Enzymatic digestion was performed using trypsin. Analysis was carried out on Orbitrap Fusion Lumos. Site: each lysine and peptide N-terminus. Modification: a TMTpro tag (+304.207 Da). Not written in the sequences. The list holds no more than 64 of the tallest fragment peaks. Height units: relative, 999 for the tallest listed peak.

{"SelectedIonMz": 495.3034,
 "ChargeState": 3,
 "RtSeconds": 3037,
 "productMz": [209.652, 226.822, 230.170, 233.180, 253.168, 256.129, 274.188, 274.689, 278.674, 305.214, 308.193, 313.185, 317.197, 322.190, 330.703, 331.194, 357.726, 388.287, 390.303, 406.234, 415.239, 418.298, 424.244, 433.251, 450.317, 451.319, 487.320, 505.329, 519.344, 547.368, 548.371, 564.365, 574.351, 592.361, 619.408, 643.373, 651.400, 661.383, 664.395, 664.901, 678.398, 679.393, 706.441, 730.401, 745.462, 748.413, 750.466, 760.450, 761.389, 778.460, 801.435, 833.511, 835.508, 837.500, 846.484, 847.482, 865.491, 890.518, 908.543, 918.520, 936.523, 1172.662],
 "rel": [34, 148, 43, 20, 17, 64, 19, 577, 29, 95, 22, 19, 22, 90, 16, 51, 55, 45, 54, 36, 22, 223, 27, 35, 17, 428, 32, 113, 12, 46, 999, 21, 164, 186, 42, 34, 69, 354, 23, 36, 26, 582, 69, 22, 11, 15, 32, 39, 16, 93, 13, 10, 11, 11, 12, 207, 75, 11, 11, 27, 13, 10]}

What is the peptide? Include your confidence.
ISSSVSAPK, 99%

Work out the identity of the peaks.
y1 (451.319), y2 (548.371), y2 2+ (274.689), y3 (619.408), y4 (706.441), b1 (418.298), b2 (505.329), b3 (592.361), b4 (679.393), b5 (778.460), b6 (865.491), b7 (936.523), b2-H2O (487.320), b3-H2O (574.351), b4-H2O (661.383), b5-H2O (760.450), b6-H2O (847.482), b7-H2O (918.520), a1 (390.303), a3 (564.365), a4 (651.400), a5 (750.466), a6 (837.500), internal-SAP (256.129), intact tag (305.214)

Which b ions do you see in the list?
b1, b2, b3, b4, b5, b6 and b7.

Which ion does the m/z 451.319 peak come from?
That's y1 at m/z 451.319, in other words the last residue (K), charge 1+.

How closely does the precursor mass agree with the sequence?
The error is -1.3 ppm, given a calculated m/z of 495.3040.